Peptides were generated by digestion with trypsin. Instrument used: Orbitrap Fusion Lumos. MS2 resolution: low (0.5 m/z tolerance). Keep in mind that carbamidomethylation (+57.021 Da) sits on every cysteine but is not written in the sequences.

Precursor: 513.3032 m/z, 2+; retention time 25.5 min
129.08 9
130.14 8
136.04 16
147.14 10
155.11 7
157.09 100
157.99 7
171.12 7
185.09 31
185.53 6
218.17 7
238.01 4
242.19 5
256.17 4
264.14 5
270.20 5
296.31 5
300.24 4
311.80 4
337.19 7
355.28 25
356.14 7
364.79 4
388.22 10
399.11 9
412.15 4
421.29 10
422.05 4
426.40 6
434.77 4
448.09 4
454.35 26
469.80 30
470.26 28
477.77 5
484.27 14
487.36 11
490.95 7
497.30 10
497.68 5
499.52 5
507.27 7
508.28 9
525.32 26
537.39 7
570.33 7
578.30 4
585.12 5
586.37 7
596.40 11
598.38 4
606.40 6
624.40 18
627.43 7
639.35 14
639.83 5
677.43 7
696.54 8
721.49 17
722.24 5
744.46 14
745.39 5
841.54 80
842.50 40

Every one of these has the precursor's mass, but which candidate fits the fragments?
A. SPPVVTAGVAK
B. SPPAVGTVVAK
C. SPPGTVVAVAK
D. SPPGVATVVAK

C, sequence SPPGTVVAVAK.

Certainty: 99%
Peak identities: 157.09 a2, 841.54 y9, 842.50 y9 isotope, 185.09 b2, 469.80 y10(2+), 744.46 y8, 487.36 y5, 421.29 y9(2+), 147.14 y1, 388.22 y4, 129.08 y1-H2O, 586.37 y6, 218.17 y2, 745.39 y8 isotope, 264.14 b3-H2O, 300.24 y3-NH3